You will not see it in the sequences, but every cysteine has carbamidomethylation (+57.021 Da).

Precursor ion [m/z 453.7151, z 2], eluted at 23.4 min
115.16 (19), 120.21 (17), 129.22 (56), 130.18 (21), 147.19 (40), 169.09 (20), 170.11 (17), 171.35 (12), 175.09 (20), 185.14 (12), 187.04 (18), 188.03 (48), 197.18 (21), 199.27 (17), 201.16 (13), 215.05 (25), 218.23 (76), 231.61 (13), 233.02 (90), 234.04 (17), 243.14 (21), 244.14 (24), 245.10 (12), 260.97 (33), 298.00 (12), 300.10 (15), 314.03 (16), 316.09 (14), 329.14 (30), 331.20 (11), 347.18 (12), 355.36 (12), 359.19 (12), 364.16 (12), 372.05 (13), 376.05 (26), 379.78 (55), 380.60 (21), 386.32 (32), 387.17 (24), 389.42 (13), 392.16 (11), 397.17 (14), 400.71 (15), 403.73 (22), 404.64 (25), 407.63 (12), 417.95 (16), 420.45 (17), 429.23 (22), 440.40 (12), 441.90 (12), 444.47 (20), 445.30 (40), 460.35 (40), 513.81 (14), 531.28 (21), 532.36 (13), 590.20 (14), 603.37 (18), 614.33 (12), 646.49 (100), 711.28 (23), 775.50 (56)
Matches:
1. MEDALEAK | 99%
Chemical formula: C37H63N9O15S | Monoisotopic mass: 905.4164 Da | Precursor mass error: -0.9 ppm | Explained intensity: 39% | Taxon: Methylorubrum extorquens | Neutral mass: 905.416 Da
Fragment ions: y_1-H2O+ (129.22), y_1+ (147.19), y_2-NH3+ (201.16), y_2+ (218.23), a_2+ (233.02), b_2-H2O+ (243.14), b_2+ (260.97), y_3+ (347.18), b_3+ (376.05), b_4-H2O+ (429.23), y_4+ (460.35), y_5+ (531.28), y_6+ (646.49), y_7+ (775.50)

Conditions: The sample derives from Methylorubrum extorquens PA1. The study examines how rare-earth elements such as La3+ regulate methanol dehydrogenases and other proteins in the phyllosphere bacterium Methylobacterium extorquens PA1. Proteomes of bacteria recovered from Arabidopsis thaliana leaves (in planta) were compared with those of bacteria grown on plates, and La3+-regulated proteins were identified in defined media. Sample conditions: strain: PA1; material: bacterial cells; setting: in planta (Arabidopsis thaliana phyllosphere). Cleaved with trypsin. Fragmentation by HCD; spectra measured on Orbitrap Fusion. Expect fragment mass errors of up to 0.5 m/z.